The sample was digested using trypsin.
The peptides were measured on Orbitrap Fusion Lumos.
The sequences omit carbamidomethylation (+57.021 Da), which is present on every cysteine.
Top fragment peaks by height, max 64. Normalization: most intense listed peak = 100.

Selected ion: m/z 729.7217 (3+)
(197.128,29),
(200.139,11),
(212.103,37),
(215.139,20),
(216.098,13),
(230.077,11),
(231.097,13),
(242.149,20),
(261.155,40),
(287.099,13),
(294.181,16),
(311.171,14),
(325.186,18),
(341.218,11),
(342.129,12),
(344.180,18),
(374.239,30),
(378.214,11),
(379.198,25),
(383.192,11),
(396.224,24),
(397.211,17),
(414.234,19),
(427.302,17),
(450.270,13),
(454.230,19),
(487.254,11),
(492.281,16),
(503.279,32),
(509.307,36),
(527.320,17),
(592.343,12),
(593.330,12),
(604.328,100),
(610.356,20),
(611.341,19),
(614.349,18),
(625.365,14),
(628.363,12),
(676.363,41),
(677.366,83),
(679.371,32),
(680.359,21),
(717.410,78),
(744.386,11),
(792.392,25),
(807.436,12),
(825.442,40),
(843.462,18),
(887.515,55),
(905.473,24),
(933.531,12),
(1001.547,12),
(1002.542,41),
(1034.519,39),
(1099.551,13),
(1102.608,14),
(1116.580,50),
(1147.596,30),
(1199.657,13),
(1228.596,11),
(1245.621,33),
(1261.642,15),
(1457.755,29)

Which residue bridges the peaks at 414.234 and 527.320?
The spacing comes out at 113.086. That corresponds to leucine or isoleucine (L/I), residue mass 113.084.

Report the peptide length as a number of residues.
A total of 20 residues.

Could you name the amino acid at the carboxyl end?
K = lysine.

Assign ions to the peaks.
ion	m/z
y2 +NK	261.155
y3 +L	374.239
y4 +E	503.279
y5 +T	604.328
y6 +I	717.410
y8 +GL	887.515
y9 +D	1002.542
y10 +N	1116.580
y11 +E	1245.621
b2 +QL	242.149
b4 +AT	414.234
b5 +I	527.320
b6 +T	628.363
b8 +SQ	843.462
y10-NH3	1099.551
y11-NH3	1228.596
b4-H2O	396.224
b4-NH3	397.211
b5-H2O	509.307
b6-H2O	610.356
b6-NH3	611.341
b8-H2O	825.442
int(TI-H2O)	197.128
int(TI)	215.139
int(SQ)	216.098
int(ND)	230.077
int(TE)	231.097
int(NDG)	287.099
int(ITE)	344.180

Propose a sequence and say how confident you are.
QLATITSQVENDGLITELNK - 0.99

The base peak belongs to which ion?
The identity of the m/z 604.328 peak is y5: the last 5 residues (TELNK), charge 1+.

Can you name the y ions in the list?
y2, y3, y4, y5, y6, y8, y9, y10 and y11.

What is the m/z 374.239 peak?
Ion y3 is the peak at m/z 374.239: the last 3 residues (LNK), charge 1+.

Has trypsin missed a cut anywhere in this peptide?
The peptide contains none.